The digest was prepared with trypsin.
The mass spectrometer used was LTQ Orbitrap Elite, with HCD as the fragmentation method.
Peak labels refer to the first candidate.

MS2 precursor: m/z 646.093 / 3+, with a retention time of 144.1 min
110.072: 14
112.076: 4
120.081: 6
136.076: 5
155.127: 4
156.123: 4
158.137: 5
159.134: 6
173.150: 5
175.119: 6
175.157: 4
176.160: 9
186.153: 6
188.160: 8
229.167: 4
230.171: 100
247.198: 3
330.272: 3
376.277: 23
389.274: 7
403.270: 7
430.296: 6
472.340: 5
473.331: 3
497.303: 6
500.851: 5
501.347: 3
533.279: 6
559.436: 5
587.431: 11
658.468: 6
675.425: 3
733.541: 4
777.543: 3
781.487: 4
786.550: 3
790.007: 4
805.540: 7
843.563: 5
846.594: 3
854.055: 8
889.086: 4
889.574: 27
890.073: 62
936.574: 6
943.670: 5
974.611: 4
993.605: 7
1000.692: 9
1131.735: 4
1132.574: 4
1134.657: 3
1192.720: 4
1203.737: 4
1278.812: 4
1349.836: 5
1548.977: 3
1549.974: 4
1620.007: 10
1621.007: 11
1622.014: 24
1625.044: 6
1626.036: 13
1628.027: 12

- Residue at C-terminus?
  K = lysine.

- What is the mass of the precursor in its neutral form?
  Mass (neutral) 1935.257 Da, computed as (m/z − 1.00728) × 3.

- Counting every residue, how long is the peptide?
  It contains 9 residues.

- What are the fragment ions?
  376.277 is y1+, 733.541 is y2+, 943.670 is y4+, 472.340 is y4++, 1000.692 is y5+, 500.851 is y5++, 1131.735 is y6+, 1278.812 is y7+, 1349.836 is y8+, 675.425 is y8++, 587.431 is b1+, 658.468 is b2+, 805.540 is b3+, 403.270 is b3++, 936.574 is b4+, 993.605 is b5+, 497.303 is b5++, 1203.737 is b7+, 559.436 is a1+, 777.543 is a3+, 120.081 is imm. F, 230.171 is tag ion

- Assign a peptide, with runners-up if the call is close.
  #1 (tmt)-K(tmt)AFMGPLK(tmt)K(tmt) (prob. 0.99)

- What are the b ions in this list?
  b1, b2, b3, b4, b5 and b7.

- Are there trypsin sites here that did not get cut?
  The sequence shows 2: after K1 and K8.

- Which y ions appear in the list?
  y1, y2, y4, y5, y6, y7 and y8.

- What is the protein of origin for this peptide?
  Large ribosomal subunit protein uL3 (Rpl3, P27659), residues 386 to 394.